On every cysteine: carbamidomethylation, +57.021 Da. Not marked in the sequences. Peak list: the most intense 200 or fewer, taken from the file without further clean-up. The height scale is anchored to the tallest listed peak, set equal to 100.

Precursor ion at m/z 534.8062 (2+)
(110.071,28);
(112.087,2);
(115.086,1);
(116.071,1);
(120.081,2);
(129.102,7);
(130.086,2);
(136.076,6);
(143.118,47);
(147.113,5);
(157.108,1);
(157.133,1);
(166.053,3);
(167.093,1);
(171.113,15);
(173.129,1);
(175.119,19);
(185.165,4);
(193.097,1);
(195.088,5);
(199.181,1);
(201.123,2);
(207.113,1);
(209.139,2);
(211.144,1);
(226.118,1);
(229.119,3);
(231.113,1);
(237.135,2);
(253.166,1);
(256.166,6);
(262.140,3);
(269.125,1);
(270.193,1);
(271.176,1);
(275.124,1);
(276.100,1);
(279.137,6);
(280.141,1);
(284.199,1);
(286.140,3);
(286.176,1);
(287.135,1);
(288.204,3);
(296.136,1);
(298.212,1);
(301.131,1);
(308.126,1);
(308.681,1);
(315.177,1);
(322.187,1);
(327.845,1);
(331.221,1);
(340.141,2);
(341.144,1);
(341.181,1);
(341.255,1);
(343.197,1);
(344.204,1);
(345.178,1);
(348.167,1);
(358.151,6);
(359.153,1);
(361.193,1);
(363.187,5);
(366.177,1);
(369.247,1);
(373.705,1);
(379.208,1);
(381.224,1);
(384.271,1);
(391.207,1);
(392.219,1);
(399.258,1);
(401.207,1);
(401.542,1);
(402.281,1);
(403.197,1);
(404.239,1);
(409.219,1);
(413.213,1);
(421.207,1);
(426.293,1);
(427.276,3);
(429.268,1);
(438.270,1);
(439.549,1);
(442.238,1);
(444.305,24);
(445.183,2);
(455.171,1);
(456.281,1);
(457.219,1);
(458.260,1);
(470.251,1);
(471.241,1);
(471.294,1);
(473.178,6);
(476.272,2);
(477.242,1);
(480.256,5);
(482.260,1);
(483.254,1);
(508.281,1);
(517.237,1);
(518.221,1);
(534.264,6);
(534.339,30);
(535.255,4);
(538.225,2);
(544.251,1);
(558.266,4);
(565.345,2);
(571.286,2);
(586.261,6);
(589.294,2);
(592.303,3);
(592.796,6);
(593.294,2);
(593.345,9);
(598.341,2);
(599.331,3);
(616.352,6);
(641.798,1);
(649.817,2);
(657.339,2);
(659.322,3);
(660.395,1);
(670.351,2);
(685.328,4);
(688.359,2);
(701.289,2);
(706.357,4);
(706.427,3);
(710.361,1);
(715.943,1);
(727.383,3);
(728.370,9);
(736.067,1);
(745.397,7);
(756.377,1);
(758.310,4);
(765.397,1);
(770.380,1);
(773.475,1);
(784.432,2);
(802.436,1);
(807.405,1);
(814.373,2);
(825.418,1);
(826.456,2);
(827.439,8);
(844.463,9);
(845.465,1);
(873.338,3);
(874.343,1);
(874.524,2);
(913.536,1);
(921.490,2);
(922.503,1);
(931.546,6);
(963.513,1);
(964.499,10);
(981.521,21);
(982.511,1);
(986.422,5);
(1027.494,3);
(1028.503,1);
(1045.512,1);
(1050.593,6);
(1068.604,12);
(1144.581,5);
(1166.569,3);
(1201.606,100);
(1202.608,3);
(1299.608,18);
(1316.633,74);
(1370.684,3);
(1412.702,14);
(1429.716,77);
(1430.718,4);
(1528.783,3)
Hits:
1. HGTLALITDK (confidence 90%)
Chemical formula: C47H81N13O15
Precursor error: +0.3 ppm
Cleavages seen: 9 of 9
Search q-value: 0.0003
Observed mass: 1067.598 Da
Residues the ladder does not order: none
What each peak is:
y1 147.113
y2 262.140
y3 363.187
y4 476.272
y6 660.395
y7 773.475
y8 874.524
y9 931.546
b2 195.088
b3 296.136
b4 409.219
b5 480.256
b6 593.345
b7 706.427
b8(2+) 404.239
y1-H2O 129.102
y1-NH3 130.086
y3-H2O 345.178
y4-H2O 458.260
y5-H2O(2+) 286.176
y6-NH3(2+) 322.187
y9-H2O 913.536
b4-H2O 391.207
a2 167.093
a4 381.224
a6 565.345
p 1068.604
Imm-H 110.071
Apparently also in the isolation window: AVIDGYHVEGDLRR (3+), giving b2 171.113, y1 175.119, b3 284.199, y2 331.221, y3 444.305, y5 616.352, y6 745.397, y7 844.463, y8 981.521, y9 1144.581, y10 1201.606, y11 1316.633, y12 1429.716, y13 1528.783

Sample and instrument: Digestion: trypsin. The peptides were measured on Orbitrap Exploris 480.